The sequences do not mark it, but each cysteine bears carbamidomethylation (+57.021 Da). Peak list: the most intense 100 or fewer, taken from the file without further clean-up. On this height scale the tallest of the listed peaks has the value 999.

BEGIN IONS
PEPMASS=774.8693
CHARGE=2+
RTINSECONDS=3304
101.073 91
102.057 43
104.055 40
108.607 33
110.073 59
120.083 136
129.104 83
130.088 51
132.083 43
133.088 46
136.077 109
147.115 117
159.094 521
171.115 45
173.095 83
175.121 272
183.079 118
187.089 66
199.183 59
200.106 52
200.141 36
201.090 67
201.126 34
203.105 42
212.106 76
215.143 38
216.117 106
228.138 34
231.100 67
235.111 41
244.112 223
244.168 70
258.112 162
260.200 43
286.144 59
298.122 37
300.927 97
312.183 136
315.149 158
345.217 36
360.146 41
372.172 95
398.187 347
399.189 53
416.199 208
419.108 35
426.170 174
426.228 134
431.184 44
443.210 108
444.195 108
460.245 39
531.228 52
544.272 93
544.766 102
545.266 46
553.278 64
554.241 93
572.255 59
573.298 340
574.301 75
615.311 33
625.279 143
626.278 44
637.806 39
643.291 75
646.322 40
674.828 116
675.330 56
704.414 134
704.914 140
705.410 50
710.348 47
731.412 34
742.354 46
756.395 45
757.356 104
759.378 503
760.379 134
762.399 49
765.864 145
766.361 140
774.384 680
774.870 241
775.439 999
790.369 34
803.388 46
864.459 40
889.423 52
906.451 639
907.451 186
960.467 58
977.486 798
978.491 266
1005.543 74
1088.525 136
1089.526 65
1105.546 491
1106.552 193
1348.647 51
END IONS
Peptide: EAGWQAFWFNHR (high)
Mods: none
Monoisotopic mass: 1547.7058 Da
Mass error: +11.8 ppm
Matched intensity: 64%
Bond coverage: 11 of 11
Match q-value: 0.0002
Protein: HAD family hydrolase (RAK27_05710, A0AAW9K4G5)
Organism: Carnobacterium maltaromaticum
Residues whose order the peaks leave open: none
Explained peaks:
y7+: 977.486
y6+: 906.451
imm W: 159.094
y5+: 759.378
y8+: 1105.546
y4+: 573.298
y1+: 175.121
y7+ iso1: 978.491
precursor++: 774.870
internal GW: 244.112
a4+: 416.199
y8+ iso1: 1106.552
y6+ iso1: 907.451
b3+: 258.112
internal WQ: 315.149
precursor-H2O++: 765.864
b6-H2O+: 625.279
precursor-H2O++ iso1: 766.361
y2+: 312.183
y8-NH3+: 1088.525
imm F: 120.083
y5+ iso1: 760.379
y3+: 426.228
b2-H2O+: 183.079
y10++: 674.828
b4+: 444.195
internal AGWQ: 443.210
internal GW-CO: 216.117
y8-NH3++: 544.766
internal GWQ: 372.172
b5-H2O+: 554.241
imm Q: 101.073
a2+: 173.095
y4+ iso1: 574.301
b6+: 643.291
b2+: 201.090
y8-NH3+ iso1: 1089.526
y8++: 553.278
b5+: 572.255
imm H: 110.073
y7-NH3+: 960.467
y10++ iso1: 675.330
internal QA: 200.106
y6-NH3+: 889.423
y10+: 1348.647
y11++: 710.348
y5-NH3+: 742.354
y8-NH3++ iso1: 545.266
b6-H2O+ iso1: 626.278
a1+: 102.057
y9++: 646.322
y9-NH3++: 637.806
b7+: 790.369

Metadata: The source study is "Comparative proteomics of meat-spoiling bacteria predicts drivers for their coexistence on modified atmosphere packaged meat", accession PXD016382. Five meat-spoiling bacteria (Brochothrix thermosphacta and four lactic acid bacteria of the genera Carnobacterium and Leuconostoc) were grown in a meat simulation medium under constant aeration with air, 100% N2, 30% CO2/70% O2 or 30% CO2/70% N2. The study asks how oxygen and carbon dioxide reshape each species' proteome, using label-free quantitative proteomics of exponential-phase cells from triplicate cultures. Proteolytic enzyme: trypsin. Fragmentation: HCD; instrument: Q Exactive HF-X.